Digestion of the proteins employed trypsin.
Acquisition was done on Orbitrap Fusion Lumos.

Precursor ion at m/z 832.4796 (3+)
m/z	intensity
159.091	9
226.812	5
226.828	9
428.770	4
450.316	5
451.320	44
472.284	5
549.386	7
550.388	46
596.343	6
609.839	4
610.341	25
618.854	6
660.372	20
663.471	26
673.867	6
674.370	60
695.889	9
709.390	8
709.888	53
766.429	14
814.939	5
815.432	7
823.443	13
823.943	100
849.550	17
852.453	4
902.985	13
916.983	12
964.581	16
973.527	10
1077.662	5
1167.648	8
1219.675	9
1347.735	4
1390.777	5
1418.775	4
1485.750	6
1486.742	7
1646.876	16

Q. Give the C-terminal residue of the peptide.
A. That is lysine (K).

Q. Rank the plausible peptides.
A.
1. [+304.2071]-RQPVASFEQALDWLVK[+304.2071]	99%

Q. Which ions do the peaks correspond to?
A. 159.091 = W immonium; 428.770 = b5^2+; 451.320 = y1; 472.284 = b6^2+; 550.388 = y2; 610.341 = b8^2+; 663.471 = y3; 674.370 = b9^2+; 709.888 = b10^2+; 766.429 = b11^2+; 814.939 = b12-H2O^2+; 815.432 = b12-NH3^2+; 823.943 = b12^2+; 849.550 = y4; 916.983 = b13^2+; 964.581 = y5; 973.527 = b14^2+; 1077.662 = y6; 1219.675 = b8; 1347.735 = b9; 1390.777 = a10; 1418.775 = b10; 1646.876 = b12

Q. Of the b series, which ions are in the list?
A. b5, b6, b8, b9, b10, b11, b12, b13 and b14.

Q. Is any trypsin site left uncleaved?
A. 1 left uncut: after R1.